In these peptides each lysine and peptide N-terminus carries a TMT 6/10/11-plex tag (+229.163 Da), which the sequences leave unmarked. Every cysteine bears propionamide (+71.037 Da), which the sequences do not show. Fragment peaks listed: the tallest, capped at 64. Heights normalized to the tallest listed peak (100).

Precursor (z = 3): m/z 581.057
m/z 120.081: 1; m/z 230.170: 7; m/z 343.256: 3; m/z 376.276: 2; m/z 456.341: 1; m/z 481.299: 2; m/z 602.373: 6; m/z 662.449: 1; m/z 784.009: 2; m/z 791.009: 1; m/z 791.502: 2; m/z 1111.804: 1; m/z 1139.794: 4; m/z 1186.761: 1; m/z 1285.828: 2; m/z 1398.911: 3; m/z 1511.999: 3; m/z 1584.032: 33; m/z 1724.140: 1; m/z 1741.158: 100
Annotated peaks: 376.28 = y1 | 602.37 = y3 | 1186.76 = y6 | 1285.83 = y7 | 1398.91 = y8 | 343.26 = b1 | 456.34 = b2 | 1139.79 = b6 | 1111.80 = a6 | 1741.16 = p | 230.17 = cleaved tag
Suggested sequence: LIVNLKPEK
Est. probability: 90%
Competing matches: none close
Modified residues: only the fixed ones
Matched intensity: 74%
Cleavages seen: 5 of 8
Protein match: Receptor-type tyrosine-protein phosphatase delta (Ptprd, Q64487)
Residues the ladder does not order: N4-K6, P7-E8

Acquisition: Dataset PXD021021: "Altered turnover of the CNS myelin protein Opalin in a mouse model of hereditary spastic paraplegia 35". This one is from Mus musculus. Myelin purified from brain by sucrose gradient; acetone precipitation, DTT reduction, acrylamide alkylation, trypsin digestion, TMTsixplex labelling, OFFGEL fractionation (12 fractions), StageTip desalting; Easy-nLC C18 60 min gradient, Orbitrap Velos HCD top10. Conditions of this sample: material: brain myelin; mixed conditions: wild type and FA2H knockout at 6, 13 and 17 months. Digested with trypsin. Measured on LTQ Orbitrap Velos. Fragments with a clear isotope pattern were recalculated as singly charged ions.